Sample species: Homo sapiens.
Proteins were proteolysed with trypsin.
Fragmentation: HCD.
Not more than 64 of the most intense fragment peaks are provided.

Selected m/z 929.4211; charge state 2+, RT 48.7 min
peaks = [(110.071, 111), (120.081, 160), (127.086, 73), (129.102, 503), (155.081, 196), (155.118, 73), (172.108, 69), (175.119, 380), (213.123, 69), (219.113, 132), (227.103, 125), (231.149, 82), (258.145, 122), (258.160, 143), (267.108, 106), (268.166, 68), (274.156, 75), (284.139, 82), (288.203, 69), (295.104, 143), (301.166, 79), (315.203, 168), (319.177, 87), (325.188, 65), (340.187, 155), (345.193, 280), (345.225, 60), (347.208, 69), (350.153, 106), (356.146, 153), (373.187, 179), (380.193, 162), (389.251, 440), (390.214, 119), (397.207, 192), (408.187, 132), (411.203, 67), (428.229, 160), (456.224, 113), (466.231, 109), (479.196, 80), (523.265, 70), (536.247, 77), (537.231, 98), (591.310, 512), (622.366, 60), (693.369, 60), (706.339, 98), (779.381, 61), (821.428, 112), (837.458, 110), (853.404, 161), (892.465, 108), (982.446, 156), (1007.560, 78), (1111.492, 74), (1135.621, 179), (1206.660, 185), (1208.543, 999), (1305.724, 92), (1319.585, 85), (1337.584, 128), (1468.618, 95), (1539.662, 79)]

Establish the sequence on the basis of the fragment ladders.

Precursor (2+) at m/z 929.4211: neutral mass 1856.828 Da.

y ladder (C-terminus first), start = water + proton (19.018):
y1 175.119: +156.101 = R
y2 288.203: +113.084 = L/I
y3 389.251: +101.048 = T
y5 591.310: +202.059 = a gap (could be A + M, or D + S, in either order)
y6 706.339: +115.029 = D
y7 853.404: +147.065 = F
y8 982.446: +129.042 = E
y9 1111.492: +129.046 = E
y10 1208.543: +97.051 = P
y11 1337.584: +129.041 = E
y12 1468.618: +131.034 = M
y13 1539.662: +71.044 = A
Spacing between the final y ion and MH+: 318.17 = a gap, left open

The b series is read from the N-terminus and starts from a proton (1.007):
b1 172.108: +171.101 = K with the terminal +43.01
b2 319.177: +147.069 = F
b3 390.214: +71.037 = A

What the steps support is (carb)-KFAMEPEEFD(202.059 Da)TLR; they leave the rest open. Mass does not tell L from I, so L stands for either.

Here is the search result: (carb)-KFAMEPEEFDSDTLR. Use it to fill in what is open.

202.059 = SD (calculated 202.059)
Calculated mass 1856.825 Da; observed 1856.828 Da.

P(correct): 99%
Assigned peaks: 175.119: y1, 288.203: y2, 389.251: y3, 591.310: y5, 706.339: y6, 853.404: y7, 982.446: y8, 1111.492: y9, 1208.543: y10, 1337.584: y11, 1468.618: y12, 1539.662: y13, 172.108: b1, 319.177: b2, 390.214: b3, 1319.585: y11-H2O, 301.166: b2-H2O, 373.187: b3-NH3, 219.113: FA internal, 227.103: EP internal, 350.153: FAM internal, 356.146: EPE internal, 479.196: FAME internal, 120.081: imm F